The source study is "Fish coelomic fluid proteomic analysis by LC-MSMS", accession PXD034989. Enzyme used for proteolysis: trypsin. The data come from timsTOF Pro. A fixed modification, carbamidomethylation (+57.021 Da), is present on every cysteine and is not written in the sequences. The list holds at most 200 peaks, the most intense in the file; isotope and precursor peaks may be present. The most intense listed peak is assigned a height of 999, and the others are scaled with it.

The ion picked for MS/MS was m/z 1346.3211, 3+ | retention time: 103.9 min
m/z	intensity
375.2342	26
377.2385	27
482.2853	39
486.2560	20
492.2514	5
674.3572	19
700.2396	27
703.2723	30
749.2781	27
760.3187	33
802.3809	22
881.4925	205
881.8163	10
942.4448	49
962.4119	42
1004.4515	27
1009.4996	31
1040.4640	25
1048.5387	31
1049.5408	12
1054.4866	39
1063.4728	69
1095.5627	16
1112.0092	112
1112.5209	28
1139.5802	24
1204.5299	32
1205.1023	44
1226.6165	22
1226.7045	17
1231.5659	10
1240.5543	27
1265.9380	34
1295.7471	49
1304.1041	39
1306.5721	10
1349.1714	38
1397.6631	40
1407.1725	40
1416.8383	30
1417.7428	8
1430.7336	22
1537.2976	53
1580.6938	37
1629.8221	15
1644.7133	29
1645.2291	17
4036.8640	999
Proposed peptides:
- DEPLSCDKEEDISIQYTVVGEAQGFMDVMYLVLSR 60%
Interpreted peaks:
y7	881.4925
b23++	1304.1041
b21++	1204.5299
y3	375.2342
y20++	1139.5802
y10	1226.6165
y12	1430.7336
y14	1629.8221
b22-NH3++	1231.5659